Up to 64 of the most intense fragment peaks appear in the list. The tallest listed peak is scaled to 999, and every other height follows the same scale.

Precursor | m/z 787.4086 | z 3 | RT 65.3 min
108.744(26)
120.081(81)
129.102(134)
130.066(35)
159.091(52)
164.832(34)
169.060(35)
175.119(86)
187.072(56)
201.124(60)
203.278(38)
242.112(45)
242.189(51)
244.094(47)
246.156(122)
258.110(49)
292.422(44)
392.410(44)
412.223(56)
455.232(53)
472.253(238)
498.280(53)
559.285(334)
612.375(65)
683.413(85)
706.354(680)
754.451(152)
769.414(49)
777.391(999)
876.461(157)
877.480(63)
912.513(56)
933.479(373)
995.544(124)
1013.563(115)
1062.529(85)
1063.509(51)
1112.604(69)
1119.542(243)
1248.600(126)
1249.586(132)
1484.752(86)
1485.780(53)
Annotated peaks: 175.119 is y1; 246.156 is y2; 472.253 is y4; 559.285 is y5; 706.354 is y6; 777.391 is y7; 876.461 is y8; 933.479 is y9; 1062.529 is y10; 1119.542 is y11; 1248.600 is y12; 242.189 is b2; 612.375 is b5; 683.413 is b6; 754.451 is b7; 912.513 is b9; 1013.563 is b10; 1484.752 is b15; 455.232 is y4-NH3; 995.544 is b10-H2O; 498.280 is b10-H2O(2+); 169.060 is int(EG-H2O); 187.072 is int(EG); 201.124 is int(TV); 244.094 is int(GEG); 258.110 is int(QE); 120.081 is imm. F
First choice: LKQELAASATVEGEGVAFSPEAR, high, 99%
Mods: none | Chemical formula: C102H166N28O36 | Mass error: +0.9 ppm | Explained intensity: 83% | Backbone bonds with an ion: 17 of 22 | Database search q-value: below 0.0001 | Source protein: LETM1 family protein (TGME49_288400, S8EWP8) | Position in protein: 911-933 | Organism: Toxoplasma gondii | Measured neutral mass: 2359.204 Da

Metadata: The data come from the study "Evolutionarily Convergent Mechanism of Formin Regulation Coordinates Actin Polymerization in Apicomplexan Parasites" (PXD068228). Organism: Toxoplasma gondii ME49. Bead-bound proteins boiled in reducing buffer, partly separated on 12% Bis-Tris gel, Coomassie-stained, excised, reduced, alkylated, trypsin-digested in gel; 2 h C18 nanoLC on Orbitrap Eclipse, data-dependent HCD MS2. Sample conditions: strain: ME49; extract: in-gel tryptic digest. Enzymatic digestion was performed using trypsin. MS used: Orbitrap Eclipse.